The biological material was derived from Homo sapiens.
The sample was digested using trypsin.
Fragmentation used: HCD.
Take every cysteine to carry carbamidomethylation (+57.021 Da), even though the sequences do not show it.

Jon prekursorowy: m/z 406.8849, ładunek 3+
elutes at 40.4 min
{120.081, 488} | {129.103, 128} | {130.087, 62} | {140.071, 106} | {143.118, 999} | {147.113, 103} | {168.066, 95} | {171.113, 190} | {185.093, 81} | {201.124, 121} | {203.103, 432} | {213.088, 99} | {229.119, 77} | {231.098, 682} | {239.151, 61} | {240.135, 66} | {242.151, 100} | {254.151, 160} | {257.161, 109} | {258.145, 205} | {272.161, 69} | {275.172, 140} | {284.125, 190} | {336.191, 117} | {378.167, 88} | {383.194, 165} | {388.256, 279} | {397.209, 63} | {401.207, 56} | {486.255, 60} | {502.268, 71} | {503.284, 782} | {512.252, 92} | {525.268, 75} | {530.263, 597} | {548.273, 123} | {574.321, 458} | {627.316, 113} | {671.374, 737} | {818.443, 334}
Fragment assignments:
| m/z | ion |
|---|---|
| 147.113 | y1 +K |
| 275.172 | y2 +Q |
| 388.256 | y3 +L |
| 503.284 | y4 +D |
| 574.321 | y5 +A |
| 671.374 | y6 +P |
| 336.191 | y6^2 |
| 818.443 | y7 +F |
| 171.113 | b2 +GL |
| 272.161 | b3 +T |
| 401.207 | b4 +E |
| 548.273 | b5 +F |
| 129.103 | y1-18 |
| 130.087 | y1-17 |
| 257.161 | y2-18 |
| 258.145 | y2-17 |
| 486.255 | y4-17 |
| 254.151 | b3-18 |
| 383.194 | b4-18 |
| 530.263 | b5-18 |
| 627.316 | b6-18 |
| 143.118 | a2 |
| 201.124 | internal DL-28 |
| 203.103 | internal TE-28 |
| 213.088 | internal TE-18 |
| 229.119 | internal DL |
| 231.098 | internal TE |
| 242.151 | internal LQ |
| 284.125 | internal PAD |
| 378.167 | internal TEF |
| 397.209 | internal PADL |
| 525.268 | internal PADLQ |
| 120.081 | imm(F) |
Match: GLTEFPADLQK, probability 0.99
Mods: none | Formula: C55H87N13O18 | Precursor error: +3.0 ppm | Matched intensity: 94% | Observed mass: 1217.633 Da